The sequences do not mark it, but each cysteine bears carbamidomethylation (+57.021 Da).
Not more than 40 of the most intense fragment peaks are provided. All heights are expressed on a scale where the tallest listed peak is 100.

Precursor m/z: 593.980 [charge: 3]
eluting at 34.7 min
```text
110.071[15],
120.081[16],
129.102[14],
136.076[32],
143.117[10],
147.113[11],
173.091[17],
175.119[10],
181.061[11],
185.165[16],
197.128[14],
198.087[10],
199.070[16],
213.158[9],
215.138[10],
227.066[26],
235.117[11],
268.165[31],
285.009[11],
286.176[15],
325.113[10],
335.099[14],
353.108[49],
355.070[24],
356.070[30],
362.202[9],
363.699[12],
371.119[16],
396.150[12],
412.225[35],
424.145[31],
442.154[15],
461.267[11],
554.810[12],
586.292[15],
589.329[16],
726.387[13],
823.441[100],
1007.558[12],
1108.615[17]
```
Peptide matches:
1. EDGSAVITALPHQVSGAK: strong, 90%
Matched intensity: 60%
Bonds covered: 8 of 17
Residues whose order the peaks leave open: E1-I7, A9-L10, S15-A17
Peak identities:
```text
110.071[15] = H immonium,
120.081[16] = ?,
129.102[14] = y1-H2O,
136.076[32] = ?,
143.117[10] = ?,
147.113[11] = y1,
173.091[17] = y4-NH3(2+),
175.119[10] = ?,
181.061[11] = ?,
185.165[16] = internal VI-CO,
197.128[14] = internal IT-H2O,
198.087[10] = ?,
199.070[16] = ?,
213.158[9] = internal VI,
215.138[10] = internal IT,
227.066[26] = b2-H2O,
235.117[11] = internal PH,
268.165[31] = internal ITA-H2O,
285.009[11] = ?,
286.176[15] = internal ITA,
325.113[10] = ?,
335.099[14] = ?,
353.108[49] = ?,
355.070[24] = ?,
356.070[30] = ?,
362.202[9] = y4,
363.699[12] = y7(2+),
371.119[16] = b4-H2O,
396.150[12] = ?,
412.225[35] = y8(2+),
424.145[31] = ?,
442.154[15] = b5-H2O,
461.267[11] = y5,
554.810[12] = y11(2+),
586.292[15] = ?,
589.329[16] = y6,
726.387[13] = y7,
823.441[100] = y8,
1007.558[12] = y10,
1108.615[17] = y11
```

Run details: Proteins were digested with trypsin. Instrument used: Q Exactive. Fragmentation used: HCD.